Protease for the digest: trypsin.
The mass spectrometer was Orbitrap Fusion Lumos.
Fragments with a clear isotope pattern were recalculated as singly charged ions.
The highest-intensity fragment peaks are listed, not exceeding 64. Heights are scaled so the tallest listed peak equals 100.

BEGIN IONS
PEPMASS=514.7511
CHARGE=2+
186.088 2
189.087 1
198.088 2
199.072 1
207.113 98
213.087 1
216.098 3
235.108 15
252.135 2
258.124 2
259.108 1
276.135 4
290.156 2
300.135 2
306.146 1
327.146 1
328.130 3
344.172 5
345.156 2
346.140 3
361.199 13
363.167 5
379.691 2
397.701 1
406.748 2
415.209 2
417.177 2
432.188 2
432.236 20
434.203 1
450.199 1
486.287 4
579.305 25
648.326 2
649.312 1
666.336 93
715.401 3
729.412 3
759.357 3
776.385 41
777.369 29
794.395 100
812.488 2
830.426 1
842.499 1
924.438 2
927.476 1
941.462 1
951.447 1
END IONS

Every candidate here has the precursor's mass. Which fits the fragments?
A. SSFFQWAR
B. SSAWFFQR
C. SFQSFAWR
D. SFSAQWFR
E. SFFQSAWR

(C)

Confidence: 0.99
Peak annotations: 361.199 [y2] | 432.236 [y3] | 579.305 [y4] | 290.156 [y4++] | 666.336 [y5] | 794.395 [y6] | 397.701 [y6++] | 941.462 [y7] | 235.108 [b2] | 363.167 [b3] | 450.199 [b4] | 344.172 [y2-NH3] | 415.209 [y3-NH3] | 648.326 [y5-H2O] | 649.312 [y5-NH3] | 776.385 [y6-H2O] | 777.369 [y6-NH3] | 924.438 [y7-NH3] | 345.156 [b3-H2O] | 346.140 [b3-NH3] | 432.188 [b4-H2O] | 207.113 [a2] | 198.088 [QS-H2O internal] | 216.098 [QS internal] | 258.124 [AW internal] | 276.135 [FQ internal] | 306.146 [SFA internal] | 434.203 [QSFA internal]